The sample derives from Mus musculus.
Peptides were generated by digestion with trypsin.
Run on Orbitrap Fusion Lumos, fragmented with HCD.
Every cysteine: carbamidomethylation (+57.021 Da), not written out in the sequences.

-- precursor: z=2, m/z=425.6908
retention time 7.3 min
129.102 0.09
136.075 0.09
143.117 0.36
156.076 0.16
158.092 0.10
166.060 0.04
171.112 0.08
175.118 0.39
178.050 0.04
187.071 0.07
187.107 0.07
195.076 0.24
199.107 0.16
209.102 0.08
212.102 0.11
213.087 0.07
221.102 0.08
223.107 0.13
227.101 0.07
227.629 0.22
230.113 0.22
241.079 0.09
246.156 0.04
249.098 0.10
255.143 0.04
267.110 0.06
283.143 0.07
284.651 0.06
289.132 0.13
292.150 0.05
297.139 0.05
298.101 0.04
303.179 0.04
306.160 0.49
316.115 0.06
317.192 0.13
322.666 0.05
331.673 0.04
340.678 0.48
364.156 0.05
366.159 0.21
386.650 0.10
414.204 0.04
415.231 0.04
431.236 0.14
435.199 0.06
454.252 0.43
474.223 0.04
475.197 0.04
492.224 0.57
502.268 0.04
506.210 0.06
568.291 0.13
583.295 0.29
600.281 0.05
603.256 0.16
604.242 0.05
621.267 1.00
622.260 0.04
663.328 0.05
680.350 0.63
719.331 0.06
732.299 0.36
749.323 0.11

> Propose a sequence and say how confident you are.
{"TQEGEMR": "99%"}

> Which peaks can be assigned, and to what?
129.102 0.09 [n/a]
136.075 0.09 [n/a]
143.117 0.36 [n/a]
156.076 0.16 [n/a]
158.092 0.10 [y1-NH3]
166.060 0.04 [n/a]
171.112 0.08 [n/a]
175.118 0.39 [y1]
178.050 0.04 [n/a]
187.071 0.07 [int EG]
187.107 0.07 [n/a]
195.076 0.24 [n/a]
199.107 0.16 [n/a]
209.102 0.08 [n/a]
212.102 0.11 [b2-H2O]
213.087 0.07 [b2-NH3]
221.102 0.08 [n/a]
223.107 0.13 [n/a]
227.101 0.07 [n/a]
227.629 0.22 [n/a]
230.113 0.22 [b2]
241.079 0.09 [n/a]
246.156 0.04 [n/a]
249.098 0.10 [n/a]
255.143 0.04 [n/a]
267.110 0.06 [n/a]
283.143 0.07 [n/a]
284.651 0.06 [n/a]
289.132 0.13 [y2-NH3]
292.150 0.05 [n/a]
297.139 0.05 [n/a]
298.101 0.04 [int EGE-H2O]
303.179 0.04 [n/a]
306.160 0.49 [y2]
316.115 0.06 [int EGE]
317.192 0.13 [n/a]
322.666 0.05 [n/a]
331.673 0.04 [n/a]
340.678 0.48 [n/a]
364.156 0.05 [n/a]
366.159 0.21 [y6-H2O++]
386.650 0.10 [n/a]
414.204 0.04 [n/a]
415.231 0.04 [n/a]
431.236 0.14 [n/a]
435.199 0.06 [y3]
454.252 0.43 [n/a]
474.223 0.04 [n/a]
475.197 0.04 [y4-NH3]
492.224 0.57 [y4]
502.268 0.04 [n/a]
506.210 0.06 [n/a]
568.291 0.13 [n/a]
583.295 0.29 [n/a]
600.281 0.05 [n/a]
603.256 0.16 [y5-H2O]
604.242 0.05 [y5-NH3]
621.267 1.00 [y5]
622.260 0.04 [n/a]
663.328 0.05 [n/a]
680.350 0.63 [n/a]
719.331 0.06 [n/a]
732.299 0.36 [y6-NH3]
749.323 0.11 [y6]

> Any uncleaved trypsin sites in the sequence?
Zero missed sites.

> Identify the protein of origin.
Endoplasmic reticulum aminopeptidase 1 (Erap1, Q9EQH2), residues 158 to 164 (not unique: other genes encoding it, 1).

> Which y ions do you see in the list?
y1, y2, y3, y4, y5 and y6.